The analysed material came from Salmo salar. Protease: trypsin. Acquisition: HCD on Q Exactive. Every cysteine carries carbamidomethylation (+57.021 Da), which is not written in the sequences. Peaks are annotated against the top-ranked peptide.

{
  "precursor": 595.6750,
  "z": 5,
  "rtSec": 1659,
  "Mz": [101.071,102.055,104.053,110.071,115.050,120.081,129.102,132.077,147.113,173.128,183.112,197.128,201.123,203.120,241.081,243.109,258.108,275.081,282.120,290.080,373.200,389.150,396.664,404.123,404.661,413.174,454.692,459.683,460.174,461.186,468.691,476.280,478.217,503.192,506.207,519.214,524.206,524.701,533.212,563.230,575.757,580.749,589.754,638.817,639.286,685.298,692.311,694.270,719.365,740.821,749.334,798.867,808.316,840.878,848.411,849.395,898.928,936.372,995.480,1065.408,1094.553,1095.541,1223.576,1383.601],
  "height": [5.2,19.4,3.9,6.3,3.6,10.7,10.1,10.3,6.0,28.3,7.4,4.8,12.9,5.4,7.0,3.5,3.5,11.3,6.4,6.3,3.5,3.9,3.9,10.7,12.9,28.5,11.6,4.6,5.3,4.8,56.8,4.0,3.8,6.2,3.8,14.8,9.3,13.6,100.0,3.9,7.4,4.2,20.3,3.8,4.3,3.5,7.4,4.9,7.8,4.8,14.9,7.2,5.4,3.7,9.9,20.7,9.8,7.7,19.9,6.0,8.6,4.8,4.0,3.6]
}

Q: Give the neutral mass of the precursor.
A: 2973.339 Da = 5 × (m/z − 1.00728).

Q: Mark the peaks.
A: 101.071 (Q immonium); 102.055 (E immonium); 104.053 (M immonium); 110.071 (H immonium); 115.050 (internal-GG); 120.081 (F immonium); 129.102 (y1-H2O); 147.113 (y1); 173.128 (internal-VT-CO); 183.112 (internal-VT-H2O); 201.123 (internal-VT); 243.109 (internal-GGQ); 258.108 (internal-QE); 275.081 (internal-NC); 282.120 (b3); 290.080 (internal-CE); 389.150 (internal-CEV); 404.123 (internal-NCE); 404.661 (b9 2+); 459.683 (b10-H2O 2+); 460.174 (b10-NH3 2+); 468.691 (b10 2+); 476.280 (y4); 478.217 (a5); 503.192 (internal-VNCE); 506.207 (b5); 524.206 (b11-H2O 2+); 524.701 (b11-NH3 2+); 533.212 (b11 2+); 563.230 (b6); 580.749 (b12-H2O 2+); 589.754 (b12 2+); 639.286 (b13 2+); 692.311 (y11 2+); 694.270 (b7); 719.365 (y6); 740.821 (y12-NH3 2+); 749.334 (y12 2+); 798.867 (y13 2+); 808.316 (b9); 840.878 (y14-NH3 2+); 848.411 (y7); 849.395 (y14 2+); 898.928 (y15 2+); 936.372 (b10); 995.480 (y8); 1065.408 (b11); 1094.553 (y9); 1223.576 (y10); 1383.601 (y11)

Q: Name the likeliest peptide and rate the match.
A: GSHSHGMGGQEIVTVNCEVFENENSKK
Match confidence: 0.99
Not ruled out: none

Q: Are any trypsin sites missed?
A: 1, on the C-terminal side of K26.